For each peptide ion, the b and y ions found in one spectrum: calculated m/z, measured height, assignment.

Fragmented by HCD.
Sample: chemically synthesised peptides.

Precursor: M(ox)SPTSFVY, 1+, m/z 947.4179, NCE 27
    182.081: 2 y1
    235.075: 29 b2
    281.150: 6 y2
    332.127: 10 b3
    433.175: 19 b4
    515.250: 3 y4
    520.207: 21 b5
    667.276: 49 b6
    713.350: 100 y6
    766.344: 71 b7
    800.383: 5 y7

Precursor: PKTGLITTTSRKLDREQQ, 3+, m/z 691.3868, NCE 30
    147.076: 3 y1
    226.155: 36 b2
    327.203: 7 b3
    497.308: 3 b5
    560.279: 8 y4
    610.392: 2 b6
    681.360: 2 y11^2
    731.884: 10 y12^2
    756.941: 1 b14^2
    788.426: 14 y13^2
    844.968: 5 y14^2
    873.479: 30 y15^2
    916.485: 5 y7
    924.003: 100 y16^2
    988.050: 9 y17^2

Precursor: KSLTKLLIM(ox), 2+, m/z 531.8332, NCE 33
    166.053: 100 y1
    216.134: 12 b2
    279.137: 51 y2
    329.218: 7 b3
    336.226: 1 b6^2
    392.221: 10 y3
    392.768: 10 b7^2
    430.266: 12 b4
    449.310: 8 b8^2
    505.305: 11 y4
    558.361: 14 b5
    633.400: 12 y5
    671.445: 18 b6
    734.448: 26 y6
    784.529: 37 b7
    847.532: 26 y7
    897.613: 25 b8
    934.564: 44 y8

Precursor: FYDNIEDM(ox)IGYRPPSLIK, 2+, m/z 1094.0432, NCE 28
    147.113: 11 y1
    260.197: 18 y2
    311.139: 6 b2
    373.281: 5 y3
    426.166: 12 b3
    540.209: 24 b4
    557.366: 4 y5
    645.866: 6 y11^2
    653.293: 26 b5
    654.419: 79 y6
    703.379: 3 y12^2
    767.900: 3 y13^2
    782.336: 11 b6
    810.520: 39 y7
    881.464: 54 y15^2
    897.362: 28 b7
    938.977: 43 y16^2
    964.448: 3 b16^2
    973.583: 19 y8
    1020.509: 12 y17^2
    1020.990: 30 b17^2
    1030.604: 100 y9
    1044.398: 12 b8
    1143.688: 26 y10
    1157.482: 16 b9
    1290.724: 27 y11
    1377.567: 10 b11
    1405.751: 22 y12
    1533.668: 23 b12
    1534.793: 31 y13

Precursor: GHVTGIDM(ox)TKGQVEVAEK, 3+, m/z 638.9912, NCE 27
    147.113: 6 y1
    195.088: 76 b2
    276.155: 6 y2
    294.156: 47 b3
    395.204: 12 b4
    446.261: 6 y4
    618.319: 29 y11^2
    675.832: 6 y12^2
    735.356: 6 b14^2
    760.885: 24 y14^2
    811.409: 100 y15^2
    859.452: 18 y8
    860.943: 100 y16^2

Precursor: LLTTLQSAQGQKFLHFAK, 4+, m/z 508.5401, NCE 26
    147.113: 4 y1
    218.150: 3 y2
    227.175: 36 b2
    328.223: 5 b3
    365.218: 5 y3
    401.893: 2 y10^3
    425.572: 3 y11^3
    429.271: 5 b4
    445.766: 1 y7^2
    454.582: 5 y12^3
    497.269: 5 y13^3
    502.277: 5 y4
    534.963: 22 y14^3
    538.306: 15 y9^2
    542.355: 3 b5
    568.646: 12 y15^3
    602.335: 59 y10^2
    615.361: 3 y5
    629.016: 3 b17^3
    637.854: 18 y11^2
    640.023: 4 y17^3
    670.413: 1 b6
    681.370: 100 y12^2
    745.399: 71 y13^2
    762.430: 4 y6
    801.941: 78 y14^2
    852.465: 18 y15^2
    890.525: 2 y7
    902.989: 1 y16^2
    1075.605: 1 y9

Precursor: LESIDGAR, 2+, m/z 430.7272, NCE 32
    175.119: 9 y1
    243.134: 27 b2
    266.148: 2 y5^2
    303.178: 53 y3
    330.166: 4 b3
    418.204: 22 y4
    531.289: 10 y5
    618.321: 100 y6
    747.363: 23 y7

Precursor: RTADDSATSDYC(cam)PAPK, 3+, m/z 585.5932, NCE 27
    147.113: 5 y1
    244.166: 38 y2
    315.203: 4 y3
    323.643: 4 b6^2
    329.193: 2 b3
    359.162: 5 b7^2
    368.178: 5 y6^2
    409.686: 21 b8^2
    412.255: 39 y4
    425.692: 1 y7^2
    469.208: 6 y8^2
    510.715: 6 b10^2
    519.732: 9 y9^2
    555.250: 4 y10^2
    559.247: 28 b5
    572.286: 29 y5
    592.247: 2 b11^2
    646.279: 49 b6
    717.316: 100 b7
    735.349: 48 y6
    818.364: 19 b8
    850.376: 52 y7
    905.396: 3 b9
    937.408: 60 y8
    1020.423: 17 b10
    1038.456: 22 y9
    1109.493: 2 y10
    1183.486: 3 b11

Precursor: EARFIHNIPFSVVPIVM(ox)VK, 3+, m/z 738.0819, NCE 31
    147.113: 2 y1
    246.181: 1 y2
    351.715: 4 y6^2
    357.188: 1 b3
    377.703: 26 b6^2
    393.217: 5 y3
    434.725: 100 b7^2
    491.267: 30 b8^2
    539.793: 3 b9^2
    613.327: 4 b10^2
    616.360: 6 y11^2
    617.341: 8 b5
    656.844: 5 b11^2
    702.422: 48 y6
    706.378: 4 b12^2
    754.399: 10 b6
    755.912: 4 b13^2
    801.490: 11 y7
    868.442: 13 b7
    900.559: 4 y8
    981.526: 30 b8
    987.591: 11 y9
    1134.659: 4 y10
    1231.712: 18 y11